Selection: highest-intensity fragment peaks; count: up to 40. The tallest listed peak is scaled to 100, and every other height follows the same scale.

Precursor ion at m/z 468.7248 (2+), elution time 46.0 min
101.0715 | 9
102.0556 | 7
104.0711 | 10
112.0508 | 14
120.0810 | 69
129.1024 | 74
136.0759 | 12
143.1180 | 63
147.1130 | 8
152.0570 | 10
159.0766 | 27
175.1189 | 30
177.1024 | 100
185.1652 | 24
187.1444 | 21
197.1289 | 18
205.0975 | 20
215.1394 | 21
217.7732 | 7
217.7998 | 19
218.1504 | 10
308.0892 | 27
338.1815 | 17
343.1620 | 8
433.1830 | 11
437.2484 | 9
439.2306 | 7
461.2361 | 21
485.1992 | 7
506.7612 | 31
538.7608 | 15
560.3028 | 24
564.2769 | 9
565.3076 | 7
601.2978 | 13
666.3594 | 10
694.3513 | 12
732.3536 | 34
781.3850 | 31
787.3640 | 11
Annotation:
- Imm-F, 120.0810
- y1-H2O, 129.1024
- y1, 147.1130
- a2, 177.1024
- b2, 205.0975
- y2, 218.1504
- int(VGE(+57.02)), 343.1620
- y4, 461.2361
- y5, 560.3028
- y7, 732.3536
Best hit: GFGDVGE(+57.02)AK (more likely than not)

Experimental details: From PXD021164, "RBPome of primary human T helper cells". Organism: Homo sapiens. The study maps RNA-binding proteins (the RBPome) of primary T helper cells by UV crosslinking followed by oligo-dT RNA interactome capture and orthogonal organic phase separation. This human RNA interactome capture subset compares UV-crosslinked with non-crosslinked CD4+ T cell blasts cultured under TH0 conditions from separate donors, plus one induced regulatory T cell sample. Recorded for this sample: material: CD4+ T helper cells (TH0 culture); treatment: UV crosslinking; extract: oligo-dT RNA interactome capture eluate, RNase treated. Cleaved with trypsin. The instrument was Q Exactive HF, and the fragmentation method was HCD.